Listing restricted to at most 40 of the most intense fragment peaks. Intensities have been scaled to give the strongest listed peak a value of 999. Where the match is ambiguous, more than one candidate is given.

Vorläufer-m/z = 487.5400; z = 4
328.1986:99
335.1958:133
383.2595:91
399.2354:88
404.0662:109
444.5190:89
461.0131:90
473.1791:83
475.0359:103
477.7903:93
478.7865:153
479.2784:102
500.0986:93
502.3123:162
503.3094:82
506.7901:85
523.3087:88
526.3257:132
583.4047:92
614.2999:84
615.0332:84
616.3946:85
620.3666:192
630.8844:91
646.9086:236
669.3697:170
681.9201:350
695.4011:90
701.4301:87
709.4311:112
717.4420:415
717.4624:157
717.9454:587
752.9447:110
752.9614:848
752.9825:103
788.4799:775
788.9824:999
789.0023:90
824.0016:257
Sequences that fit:
1. AQTAAAAAPRIKKFAIYR, probability 90%
Monoisotopic mass: 1946.1214 Da
Backbone bonds with an ion: 7 of 17
Protein: Succinate dehydrogenase [ubiquinone] iron-sulfur subunit, mitochondrial (Sdhb, Q9CQA3)
Position in protein: 31-48
Protein's organism: Mus musculus
Order taken from the database: A1-T3, A8-K12, F14-R18
Annotation:
y14 2+ iso1: 788.9824
y13 2+: 752.9614
y14 2+: 788.4799
y12 2+ iso1: 717.9454
y12 2+: 717.4420
y11 2+: 681.9201
y15 2+: 824.0016
y5: 669.3697
y13 3+: 502.3123
y5 2+: 335.1958
b13-H2O 2+: 630.8844
y6 2+: 399.2354

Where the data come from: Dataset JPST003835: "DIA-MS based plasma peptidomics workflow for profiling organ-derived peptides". The sample analysed here came from Mus musculus. These are peptides measured without any protease digest. MS instrument: timsTOF HT.